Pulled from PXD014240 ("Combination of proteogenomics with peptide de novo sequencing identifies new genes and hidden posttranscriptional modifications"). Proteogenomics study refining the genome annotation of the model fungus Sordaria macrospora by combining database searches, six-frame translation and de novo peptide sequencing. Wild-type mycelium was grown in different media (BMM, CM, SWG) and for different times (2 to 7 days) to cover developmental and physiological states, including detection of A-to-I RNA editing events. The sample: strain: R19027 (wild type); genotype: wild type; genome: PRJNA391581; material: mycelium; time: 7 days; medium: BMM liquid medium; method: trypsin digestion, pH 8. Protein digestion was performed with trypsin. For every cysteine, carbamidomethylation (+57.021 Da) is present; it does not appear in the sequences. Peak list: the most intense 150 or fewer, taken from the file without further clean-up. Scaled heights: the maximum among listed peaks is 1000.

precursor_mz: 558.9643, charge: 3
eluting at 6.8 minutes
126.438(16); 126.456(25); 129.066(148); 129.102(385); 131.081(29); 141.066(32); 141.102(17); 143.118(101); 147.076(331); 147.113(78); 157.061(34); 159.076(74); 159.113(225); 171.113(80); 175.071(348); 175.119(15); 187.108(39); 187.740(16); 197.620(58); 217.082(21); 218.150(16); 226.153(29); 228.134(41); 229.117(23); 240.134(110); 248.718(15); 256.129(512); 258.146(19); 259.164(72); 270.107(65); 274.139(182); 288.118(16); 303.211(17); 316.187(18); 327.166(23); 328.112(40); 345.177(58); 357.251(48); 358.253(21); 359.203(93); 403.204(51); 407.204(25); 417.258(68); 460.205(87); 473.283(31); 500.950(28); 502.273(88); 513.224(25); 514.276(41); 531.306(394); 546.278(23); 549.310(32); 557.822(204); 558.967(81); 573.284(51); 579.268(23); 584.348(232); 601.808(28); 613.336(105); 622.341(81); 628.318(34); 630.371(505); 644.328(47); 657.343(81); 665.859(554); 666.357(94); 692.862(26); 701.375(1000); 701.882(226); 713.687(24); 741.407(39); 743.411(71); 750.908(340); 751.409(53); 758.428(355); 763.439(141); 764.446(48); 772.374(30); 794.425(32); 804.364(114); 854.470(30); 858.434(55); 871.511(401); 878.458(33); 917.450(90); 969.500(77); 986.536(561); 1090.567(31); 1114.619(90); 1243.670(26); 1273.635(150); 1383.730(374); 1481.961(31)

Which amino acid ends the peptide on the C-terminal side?
Lysine (K).

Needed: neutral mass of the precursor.
Taking the proton mass 1.00728 off the m/z and then multiplying by 3 gives 1673.871 Da.

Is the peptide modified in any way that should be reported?
Negative.

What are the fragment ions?
129.10 y1-H2O, 131.08 int(AS-CO), 141.07 int(AS-H2O), 143.12 int(VA-CO), 147.08 a2, 147.11 y1, 157.06 b2-H2O, 159.08 int(AS), 159.11 int(SV-CO), 171.11 int(VA), 175.07 b2, 187.11 int(SV), 217.08 int(SE), 228.13 int(QV), 229.12 int(DL), 240.13 int(EK-H2O), 256.13 b3-H2O, 258.15 int(EK), 270.11 int(ASE-H2O), 274.14 b3, 288.12 int(ASE), 303.21 y2, 327.17 b4-H2O, 345.18 b4, 417.26 y3, 460.21 int(SEKD), 514.28 y4-NH3, 531.31 y4, 549.31 y9-NH3++, 558.97 parent+++, 613.34 y5-NH3, 622.34 y10++, 630.37 y5, 657.34 y11-NH3++, 665.86 y11++, 666.36 y11++ isotope, 692.86 y12-NH3++, 701.38 y12++, 701.88 y12++ isotope, 741.41 y6-NH3, 750.91 y13++, 751.41 y13++ isotope, 758.43 y6, 794.43 y14++, 804.36 b8, 854.47 y7-NH3, 871.51 y7, 917.45 b9, 969.50 y8-NH3, 986.54 y8, 1114.62 y9, 1243.67 y10, 1383.73 y12-H2O

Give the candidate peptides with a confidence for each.
SSVASEKDLQVNNRK (almost certain)